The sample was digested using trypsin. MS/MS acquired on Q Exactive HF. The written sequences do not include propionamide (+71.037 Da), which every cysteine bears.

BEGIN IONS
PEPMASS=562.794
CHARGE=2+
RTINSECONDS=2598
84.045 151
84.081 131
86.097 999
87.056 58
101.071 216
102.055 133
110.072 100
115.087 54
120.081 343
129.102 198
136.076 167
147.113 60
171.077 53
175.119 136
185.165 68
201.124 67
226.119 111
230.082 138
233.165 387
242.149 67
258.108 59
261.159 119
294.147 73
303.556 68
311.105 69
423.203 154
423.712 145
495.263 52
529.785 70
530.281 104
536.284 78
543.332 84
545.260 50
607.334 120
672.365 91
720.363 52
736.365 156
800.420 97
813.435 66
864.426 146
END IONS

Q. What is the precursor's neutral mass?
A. 1123.573 Da, found by subtracting 1.00728 from the m/z and multiplying the difference by 2.

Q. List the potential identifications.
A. FLQEALTM[+15.9949]R, probability 0.99

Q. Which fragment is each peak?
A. immonium L/I = 86.097 | a2 = 233.165 | immonium F = 120.081 | immonium Q = 101.071 | y6 = 736.365 | y3 = 423.203 | immonium E-H2O = 84.045 | y7 = 864.426 | y7-H2O++ = 423.712 | y1 = 175.119 | immonium E = 102.055 | b2 = 261.159 | y7-CH4SO = 800.420 | y6-CH4SO = 672.365 | y4 = 536.284 | internal LQ = 242.149 | internal QE = 258.108

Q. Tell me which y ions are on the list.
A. y1, y3, y4, y6 and y7.